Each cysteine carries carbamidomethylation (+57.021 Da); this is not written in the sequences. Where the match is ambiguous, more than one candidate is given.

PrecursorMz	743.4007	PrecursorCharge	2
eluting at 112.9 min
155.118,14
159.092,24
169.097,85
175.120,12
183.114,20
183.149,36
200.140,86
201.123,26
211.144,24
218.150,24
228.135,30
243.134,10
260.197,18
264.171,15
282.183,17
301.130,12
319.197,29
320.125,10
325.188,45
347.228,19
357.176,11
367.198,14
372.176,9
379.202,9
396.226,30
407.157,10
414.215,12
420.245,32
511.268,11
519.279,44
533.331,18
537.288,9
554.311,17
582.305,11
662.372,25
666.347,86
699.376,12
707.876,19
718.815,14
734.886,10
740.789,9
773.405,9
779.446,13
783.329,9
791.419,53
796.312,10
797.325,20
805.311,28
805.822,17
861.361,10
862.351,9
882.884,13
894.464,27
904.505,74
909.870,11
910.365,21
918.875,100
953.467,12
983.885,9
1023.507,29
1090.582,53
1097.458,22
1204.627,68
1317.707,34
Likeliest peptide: APLNWLEELTTAK
Est. probability: 0.99
Alternatives: n/a
Molecular formula: C68H108N16O21 | Theoretical neutral mass: 1484.7875 Da | Error: -0.4 ppm | Cleavages seen: 11 of 12 | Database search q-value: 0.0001 | Protein: Alpha-1,3/1,6-mannosyltransferase ALG2 (101737122, A0A8R1WKV1) | Protein's organism: Bombyx mori | Observed mass: 1484.787 Da
Interpreted peaks:
155.118,14 [?]
159.092,24 [imm(W)]
169.097,85 [b2]
175.120,12 [?]
183.114,20 [?]
183.149,36 [int PL-CO]
200.140,86 [y2-H2O]
201.123,26 [y2-NH3]
211.144,24 [int PL]
218.150,24 [y2]
228.135,30 [int LN]
243.134,10 [int LE]
260.197,18 [?]
264.171,15 [b3-H2O]
282.183,17 [b3]
301.130,12 [int NW]
319.197,29 [y3]
320.125,10 [?]
325.188,45 [int PLN]
347.228,19 [?]
357.176,11 [?]
367.198,14 [?]
372.176,9 [int LEE]
379.202,9 [b4-NH3]
396.226,30 [b4]
407.157,10 [?]
414.215,12 [int LNW]
420.245,32 [y4]
511.268,11 [int PLNW]
519.279,44 [?]
533.331,18 [y5]
537.288,9 [y9-NH3++]
554.311,17 [a5]
582.305,11 [b5]
662.372,25 [y6]
666.347,86 [?]
699.376,12 [y12-NH3++]
707.876,19 [y12++]
718.815,14 [?]
734.886,10 [p-NH3++]
740.789,9 [?]
773.405,9 [y7-H2O]
779.446,13 [?]
783.329,9 [?]
791.419,53 [y7]
796.312,10 [?]
797.325,20 [?]
805.311,28 [?]
805.822,17 [?]
861.361,10 [?]
862.351,9 [?]
882.884,13 [?]
894.464,27 [?]
904.505,74 [y8]
909.870,11 [?]
910.365,21 [?]
918.875,100 [?]
953.467,12 [b8]
983.885,9 [?]
1023.507,29 [?]
1090.582,53 [y9]
1097.458,22 [?]
1204.627,68 [y10]
1317.707,34 [y11]

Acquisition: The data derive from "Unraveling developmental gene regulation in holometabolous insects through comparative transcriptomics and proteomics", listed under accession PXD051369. In terms of species, the sample is from Bombyx mori. Conditions of this sample: material: whole animal; time: egg, freshly laid (white); stage: egg. Cleaved with trypsin. Mass spectrometer: Orbitrap Exploris 480. Fragmentation method: HCD.